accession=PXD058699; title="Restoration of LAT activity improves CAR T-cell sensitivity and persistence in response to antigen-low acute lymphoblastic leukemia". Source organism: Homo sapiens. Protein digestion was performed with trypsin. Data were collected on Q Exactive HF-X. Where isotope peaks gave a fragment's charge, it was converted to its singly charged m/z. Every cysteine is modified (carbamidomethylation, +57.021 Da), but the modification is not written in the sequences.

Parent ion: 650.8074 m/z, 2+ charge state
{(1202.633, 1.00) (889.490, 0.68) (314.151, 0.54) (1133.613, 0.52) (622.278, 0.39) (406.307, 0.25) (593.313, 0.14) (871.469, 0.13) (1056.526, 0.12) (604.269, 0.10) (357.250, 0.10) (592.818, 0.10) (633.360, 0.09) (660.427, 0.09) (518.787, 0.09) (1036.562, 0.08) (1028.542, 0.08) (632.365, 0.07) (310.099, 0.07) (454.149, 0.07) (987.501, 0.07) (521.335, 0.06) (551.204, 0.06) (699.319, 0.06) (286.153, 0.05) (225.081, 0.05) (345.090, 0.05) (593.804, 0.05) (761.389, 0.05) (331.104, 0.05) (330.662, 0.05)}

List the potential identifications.
S[Phospho]PFNDRFPLK (near certain, 99%)

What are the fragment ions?
b3-H3PO4 (314.15) | y3 (357.25) | y8 2+ (518.79) | y5 (660.43) | b6-H3PO4 (699.32) | y7-H2O (871.47) | y7 (889.49) | y8 (1036.56) | b9-H3PO4 (1056.53) | y9 (1133.61)

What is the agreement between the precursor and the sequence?
Calc. m/z 650.8079, error -0.8 ppm.

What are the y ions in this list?
y3, y5, y7, y8 and y9.